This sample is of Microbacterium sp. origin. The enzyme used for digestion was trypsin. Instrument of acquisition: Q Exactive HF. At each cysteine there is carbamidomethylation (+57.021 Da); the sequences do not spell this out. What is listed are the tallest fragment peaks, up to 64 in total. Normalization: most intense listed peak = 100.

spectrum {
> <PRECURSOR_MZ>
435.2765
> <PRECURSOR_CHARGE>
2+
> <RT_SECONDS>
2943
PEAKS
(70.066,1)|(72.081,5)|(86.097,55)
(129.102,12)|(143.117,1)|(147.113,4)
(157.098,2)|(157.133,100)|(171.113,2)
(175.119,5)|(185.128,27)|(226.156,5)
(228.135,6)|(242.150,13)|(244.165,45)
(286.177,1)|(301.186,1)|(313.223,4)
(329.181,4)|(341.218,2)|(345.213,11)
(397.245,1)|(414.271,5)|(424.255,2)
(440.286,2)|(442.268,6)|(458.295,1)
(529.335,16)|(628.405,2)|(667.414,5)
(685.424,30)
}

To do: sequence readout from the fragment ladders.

Precursor (2+) at m/z 435.2765: neutral mass 868.538 Da.

y-ion series, C-terminus onward, starting at 19.018 (water plus a proton):
y1 147.113: +128.095 = K
y2 244.165: +97.052 = P
y3 345.213: +101.048 = T
y4 458.295: +113.082 = L/I
y5 529.335: +71.040 = A
y6 628.405: +99.070 = V
y7 685.424: +57.019 = G
MH+ minus the last y ion: 184.12 = a gap that may be A + L/I (this step gives no order)

From the N-terminus, the b series, with one proton (1.007) as its origin:
b2 185.128: +184.121 = a gap that may be A + L/I (this step gives no order)
b3 242.150: +57.022 = G
b4 341.218: +99.068 = V

Reading, N- to C-terminus: (184.121 Da)GVALTPK (unresolved stretches are given as masses). I and L are not distinguished.

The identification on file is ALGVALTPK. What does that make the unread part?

184.121 = AL (calculated 184.121)
Whole peptide: calculated 868.538 Da, measured 868.538.

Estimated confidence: 0.99
Annotated peaks:
70.066	P immonium
72.081	V immonium
86.097	L/I immonium
129.102	y1-H2O
143.117	internal-LG-CO
147.113	y1
157.098	internal-GV
157.133	a2
171.113	internal-LG
185.128	b2
226.156	y2-H2O
228.135	internal-GVA
242.150	b3
244.165	y2
286.177	internal-ALT
313.223	a4
341.218	b4
345.213	y3
440.286	y4-H2O
458.295	y4
529.335	y5
628.405	y6
667.414	y7-H2O
685.424	y7